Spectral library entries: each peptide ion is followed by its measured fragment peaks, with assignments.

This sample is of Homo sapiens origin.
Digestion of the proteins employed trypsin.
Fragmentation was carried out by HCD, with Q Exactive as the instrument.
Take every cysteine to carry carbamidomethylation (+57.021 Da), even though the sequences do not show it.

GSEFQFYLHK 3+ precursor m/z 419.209
88.039	57	?
91.054	45	?
99.055	109	?
101.071	82	Imm-Q
102.055	107	Imm-E
110.071	320	Imm-H
117.066	101	a2
120.080	999	Imm-F
127.086	55	?
129.102	470	y1-H2O
130.086	137	y1-NH3
136.075	291	Imm-Y
143.117	56	?
144.065	132	?
145.060	68	b2
147.112	244	y1
149.022	57	?
156.076	92	?
157.133	46	?
159.075	62	?
159.091	69	?
165.102	107	?
175.119	122	?
187.143	51	?
189.086	145	?
199.070	51	?
201.123	62	?
204.133	116	?
217.080	84	?
231.112	193	?
233.164	115	?
235.107	133	?
244.165	73	?
249.122	96	?
251.150	137	?
256.092	45	b3-H2O
259.106	55	?
266.160	89	y2-H2O
270.650	79	?
276.133	94	?
278.152	73	?
284.170	226	y2
303.202	46	?
327.192	119	?
328.192	148	?
383.191	44	?
387.163	54	?
397.254	83	y3
407.227	54	?
409.222	55	?
409.713	48	y6-NH3(2+)
414.211	45	int YLH
464.246	75	?
484.263	120	?
498.261	123	?
502.335	88	?
518.236	48	?
546.230	96	?
560.316	72	y4
577.317	64	?
645.299	67	?
707.386	92	y5
798.465	61	?
818.408	50	?
Posterior probability: 99%

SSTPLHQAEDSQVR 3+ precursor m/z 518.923
110.072	155	Imm-H
115.087	71	?
126.897	44	?
127.086	54	?
129.066	43	?
129.102	67	?
136.076	290	?
147.076	61	a2
157.061	48	b2-H2O
167.056	247	?
175.119	113	y1
187.108	42	?
201.124	128	?
207.113	106	?
212.104	48	?
213.124	45	?
226.119	64	?
229.119	98	?
235.107	38	?
239.096	95	?
244.167	69	?
251.151	65	?
255.146	75	?
258.110	64	b3-H2O
281.051	47	?
283.141	38	?
299.063	999	?
313.177	45	?
341.204	40	?
344.978	201	?
359.030	121	?
412.258	85	?
415.038	159	?
427.222	38	y11(3+)
432.251	38	?
462.207	46	?
466.280	96	?
489.283	163	y4
535.257	266	y9(2+)
547.297	47	int PLHQA
586.301	68	y5-H2O
596.792	50	?
604.310	140	y5
625.346	135	?
626.342	39	?
631.812	52	y11-NH3(2+)
640.326	130	y11(2+)
681.398	160	?
685.367	81	?
717.375	45	?
733.355	73	y6
764.385	37	?
792.446	48	?
800.397	132	?
801.387	129	?
804.384	223	y7
810.436	61	?
848.410	42	?
871.424	48	?
872.440	60	?
914.441	67	y8-H2O
932.448	167	y8
1069.505	64	y9
1373.747	44	?
Posterior probability: 99%

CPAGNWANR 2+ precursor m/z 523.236
79.413	72	?
84.081	122	?
86.097	314	?
87.056	90	Imm-N
92.664	590	?
97.622	73	?
116.476	74	?
119.876	73	?
120.081	76	?
127.086	86	?
127.448	130	?
127.457	200	?
129.102	184	?
130.065	308	?
133.043	288	a1
136.076	302	?
139.086	82	?
141.102	129	?
156.080	92	?
159.092	484	Imm-W
167.055	88	?
167.082	87	?
169.097	128	?
173.128	148	?
175.119	532	y1
183.113	129	?
200.140	99	?
213.069	225	?
226.119	92	int PAG
230.096	137	a2
241.064	140	?
257.092	165	?
284.106	97	?
289.162	121	y2
299.139	113	?
301.058	89	?
329.129	251	b3
343.174	99	y3-NH3
360.199	141	y3
378.662	140	?
387.175	500	?
443.224	360	y8(2+)
473.708	103	?
514.225	206	prec-H2O(2+)
546.280	180	y4
548.230	190	?
591.061	88	?
628.118	101	?
659.347	151	?
660.326	160	y5
676.280	214	?
714.851	85	?
717.347	623	y6
718.340	220	?
719.329	198	?
771.346	136	y7-NH3
773.341	578	?
788.378	999	y7
819.382	192	?
820.356	94	?
846.401	110	?
860.377	164	?
885.430	244	y8
951.045	82	?
Posterior probability: 99%